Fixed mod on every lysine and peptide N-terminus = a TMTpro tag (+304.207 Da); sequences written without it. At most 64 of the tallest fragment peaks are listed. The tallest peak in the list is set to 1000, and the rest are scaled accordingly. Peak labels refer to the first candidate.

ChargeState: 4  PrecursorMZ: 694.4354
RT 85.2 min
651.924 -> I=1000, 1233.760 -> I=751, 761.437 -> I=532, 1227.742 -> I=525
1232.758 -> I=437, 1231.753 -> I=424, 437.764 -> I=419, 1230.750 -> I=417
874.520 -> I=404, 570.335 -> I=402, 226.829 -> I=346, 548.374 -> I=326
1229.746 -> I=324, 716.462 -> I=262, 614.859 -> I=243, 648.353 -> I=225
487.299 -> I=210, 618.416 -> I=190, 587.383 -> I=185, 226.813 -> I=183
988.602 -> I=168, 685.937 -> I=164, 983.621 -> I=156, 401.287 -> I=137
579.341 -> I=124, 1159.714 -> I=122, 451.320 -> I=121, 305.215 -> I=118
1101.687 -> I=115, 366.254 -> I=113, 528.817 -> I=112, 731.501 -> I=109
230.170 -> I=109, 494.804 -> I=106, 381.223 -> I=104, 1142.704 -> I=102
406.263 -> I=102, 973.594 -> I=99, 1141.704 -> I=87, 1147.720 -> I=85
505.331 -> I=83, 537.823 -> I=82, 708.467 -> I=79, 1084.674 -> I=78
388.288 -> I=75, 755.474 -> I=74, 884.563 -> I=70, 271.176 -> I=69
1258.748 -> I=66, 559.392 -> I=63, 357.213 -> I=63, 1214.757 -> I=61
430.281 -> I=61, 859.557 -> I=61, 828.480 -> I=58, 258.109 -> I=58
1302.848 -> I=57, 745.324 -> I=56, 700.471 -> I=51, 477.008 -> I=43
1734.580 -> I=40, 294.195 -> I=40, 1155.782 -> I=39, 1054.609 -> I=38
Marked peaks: 451.320: y1; 548.374: y2; 716.462: y4; 1302.848: y7; 651.924: y7^2; 708.467: y8^2; 648.353: b3; 761.437: b4; 874.520: b5; 973.594: b6; 406.263: a1; 505.331: a2; 587.383: internal PGK; 700.471: internal IPGK; 755.474: internal PGKPA; 305.215: tag ion
Match: EVDIIVTTALIPGKPAPK (near certain, 99%)
Elemental formula: C110[13C]21H223N23[15N]6O34 | Error: -0.5 ppm | Matched intensity: 32% | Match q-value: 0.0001 | Order not fixed by the main ion series: E1-D3, T7-L10, P12-K14, P15-A16
Probable co-eluting peptide: TVLIQELIR/2 at m/z 694.94, with 401.287: y3; 618.416: b3; 731.501: b4; 859.557: b5; 884.563: y7; 983.621: y8; 988.602: b6; 1101.687: b7

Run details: The proteins had been digested by trypsin. Spectrometer: Orbitrap Fusion Lumos.